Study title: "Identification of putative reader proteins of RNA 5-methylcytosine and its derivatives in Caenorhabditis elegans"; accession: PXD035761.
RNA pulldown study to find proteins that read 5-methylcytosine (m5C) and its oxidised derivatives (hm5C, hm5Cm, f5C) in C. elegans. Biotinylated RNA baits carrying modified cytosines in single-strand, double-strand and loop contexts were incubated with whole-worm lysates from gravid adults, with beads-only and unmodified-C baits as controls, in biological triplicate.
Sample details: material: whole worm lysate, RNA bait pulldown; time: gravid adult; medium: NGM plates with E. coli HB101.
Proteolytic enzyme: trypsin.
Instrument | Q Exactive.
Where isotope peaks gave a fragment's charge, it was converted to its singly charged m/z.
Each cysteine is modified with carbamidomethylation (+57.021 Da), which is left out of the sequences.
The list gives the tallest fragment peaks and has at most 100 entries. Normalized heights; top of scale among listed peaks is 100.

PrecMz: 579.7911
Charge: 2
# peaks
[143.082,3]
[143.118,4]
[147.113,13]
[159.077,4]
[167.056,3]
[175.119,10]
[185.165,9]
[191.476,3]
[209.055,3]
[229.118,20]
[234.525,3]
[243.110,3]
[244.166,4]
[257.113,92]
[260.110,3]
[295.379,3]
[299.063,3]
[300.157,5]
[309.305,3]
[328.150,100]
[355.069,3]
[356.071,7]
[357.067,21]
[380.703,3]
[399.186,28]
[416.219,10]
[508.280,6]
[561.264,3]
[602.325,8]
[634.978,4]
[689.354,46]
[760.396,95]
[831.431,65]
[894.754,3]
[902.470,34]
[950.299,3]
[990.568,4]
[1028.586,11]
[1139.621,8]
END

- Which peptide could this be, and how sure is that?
  1. [Formyl]-DIAAASSRPDK [90%]

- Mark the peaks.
  - 147.113: y1
- 602.325: y5
- 689.354: y6
- 760.396: y7
- 380.703: y7++
- 831.431: y8
- 416.219: y8++
- 902.470: y9
- 508.280: y10++
- 257.113: b2
- 328.150: b3
- 399.186: b4
- 229.118: a2
- 300.157: a3
- 143.082: int AA
- 159.077: int AS

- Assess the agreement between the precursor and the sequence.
  The mass error is 0.0 ppm, as the calculated m/z is 579.7911.

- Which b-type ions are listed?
  b2, b3 and b4.

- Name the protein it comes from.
  Trifunctional enzyme subunit alpha, mitochondrial (ech-1.2, Q9GYT0), residues 500 to 510.

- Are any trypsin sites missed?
  Missed sites: 0.